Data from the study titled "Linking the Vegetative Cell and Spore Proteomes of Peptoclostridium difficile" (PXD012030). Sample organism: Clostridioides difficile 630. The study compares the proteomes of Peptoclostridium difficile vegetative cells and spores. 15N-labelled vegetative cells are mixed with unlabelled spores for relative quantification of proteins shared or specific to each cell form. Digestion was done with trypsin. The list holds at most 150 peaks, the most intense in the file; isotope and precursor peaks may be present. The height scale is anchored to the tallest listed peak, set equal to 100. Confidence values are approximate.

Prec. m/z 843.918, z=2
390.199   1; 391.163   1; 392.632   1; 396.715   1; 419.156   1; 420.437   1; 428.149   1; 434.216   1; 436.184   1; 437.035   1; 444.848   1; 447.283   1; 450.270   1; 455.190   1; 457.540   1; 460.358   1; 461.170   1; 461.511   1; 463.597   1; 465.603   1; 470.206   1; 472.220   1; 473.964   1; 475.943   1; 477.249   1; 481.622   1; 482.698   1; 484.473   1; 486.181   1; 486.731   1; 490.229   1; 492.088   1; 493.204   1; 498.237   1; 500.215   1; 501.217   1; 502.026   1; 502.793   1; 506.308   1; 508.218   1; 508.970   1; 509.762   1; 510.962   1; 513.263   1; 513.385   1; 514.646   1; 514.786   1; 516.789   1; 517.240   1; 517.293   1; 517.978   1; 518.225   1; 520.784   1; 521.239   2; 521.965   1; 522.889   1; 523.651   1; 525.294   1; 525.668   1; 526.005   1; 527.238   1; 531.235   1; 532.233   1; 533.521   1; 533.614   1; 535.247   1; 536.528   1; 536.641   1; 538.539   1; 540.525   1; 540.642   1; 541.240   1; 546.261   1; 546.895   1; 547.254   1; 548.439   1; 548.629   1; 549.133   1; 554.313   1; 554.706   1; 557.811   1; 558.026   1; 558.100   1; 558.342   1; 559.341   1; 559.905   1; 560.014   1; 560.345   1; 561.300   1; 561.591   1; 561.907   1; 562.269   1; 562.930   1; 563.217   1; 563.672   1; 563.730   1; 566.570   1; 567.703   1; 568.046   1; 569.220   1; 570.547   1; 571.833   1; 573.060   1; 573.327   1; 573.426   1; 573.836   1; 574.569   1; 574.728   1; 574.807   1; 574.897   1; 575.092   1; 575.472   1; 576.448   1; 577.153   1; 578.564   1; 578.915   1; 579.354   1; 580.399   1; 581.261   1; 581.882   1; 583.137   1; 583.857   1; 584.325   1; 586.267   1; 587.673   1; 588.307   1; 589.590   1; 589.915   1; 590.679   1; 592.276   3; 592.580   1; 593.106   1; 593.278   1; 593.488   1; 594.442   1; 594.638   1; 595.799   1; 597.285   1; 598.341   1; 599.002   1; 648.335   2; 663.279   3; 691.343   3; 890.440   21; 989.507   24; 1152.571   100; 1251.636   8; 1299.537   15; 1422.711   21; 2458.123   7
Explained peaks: 390.20 y4, 419.16 b4-NH3, 436.18 b4, 517.24 b5-H2O, 518.23 b5-NH3, 521.24 y5, 535.25 b5, 592.28 y6, 593.28 y6 isotope, 691.34 y7, 890.44 y9, 989.51 y10, 1152.57 y11, 1251.64 y12, 1422.71 y14
Likeliest peptide: TYGNVYVAQVAMGADK
Confidence: high, 99%
Mods: none; Calculated monoisotopic mass: 1685.8083 Da; Matched intensity: 70%; Specificity: one end was not made by the enzyme